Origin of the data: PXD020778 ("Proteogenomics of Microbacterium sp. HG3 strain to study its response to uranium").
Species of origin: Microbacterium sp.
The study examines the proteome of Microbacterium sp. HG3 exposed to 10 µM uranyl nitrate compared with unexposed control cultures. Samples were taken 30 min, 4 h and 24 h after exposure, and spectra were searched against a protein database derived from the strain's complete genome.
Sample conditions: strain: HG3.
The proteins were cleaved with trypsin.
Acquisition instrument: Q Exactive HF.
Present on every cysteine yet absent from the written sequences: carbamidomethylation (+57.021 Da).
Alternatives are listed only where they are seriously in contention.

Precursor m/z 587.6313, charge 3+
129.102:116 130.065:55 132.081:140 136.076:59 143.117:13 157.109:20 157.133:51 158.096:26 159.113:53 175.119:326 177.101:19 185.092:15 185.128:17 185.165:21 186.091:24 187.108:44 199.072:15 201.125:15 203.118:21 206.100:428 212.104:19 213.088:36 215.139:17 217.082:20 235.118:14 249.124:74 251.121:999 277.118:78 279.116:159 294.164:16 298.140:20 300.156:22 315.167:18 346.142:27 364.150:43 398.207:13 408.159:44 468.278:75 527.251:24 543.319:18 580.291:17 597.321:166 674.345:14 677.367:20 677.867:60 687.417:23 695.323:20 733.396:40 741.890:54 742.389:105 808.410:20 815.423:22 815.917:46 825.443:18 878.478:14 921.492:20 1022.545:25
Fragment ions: y1 +R (175.119); y3 +HR (468.278); y4 +E (597.321); y6 +ID (825.443); y11(2+) (677.367); y12(2+) +E (741.890); y13(2+) +F (815.423); b2 +MF (279.116); b3 +E (408.159); y1-H2O (157.109); y4-NH3 (580.291); y5-NH3 (695.323); y6-NH3 (808.410); y7-NH3 (921.492); y8-NH3 (1022.545); a2 (251.121); SV-CO internal (159.113); SV internal (187.108); ES-H2O internal (199.072); TL internal (215.139); ES internal (217.082); FE-CO internal (249.124); FE internal (277.118); SVQ internal (315.167); FES-H2O internal (346.142); FES internal (364.150)
Top hit: MFESVQTLIDEHRR, confident, 99%
Mods: none; Elemental formula: C75H121N23O24S; Monoisotopic mass: 1759.8676 Da; Precursor mass error: +2.6 ppm; Explained intensity: 61%; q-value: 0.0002; From protein: Peptide chain release factor 1 (prfA, A0ACD4B258); Protein positions: 1-14; Observed mass: 1759.872 Da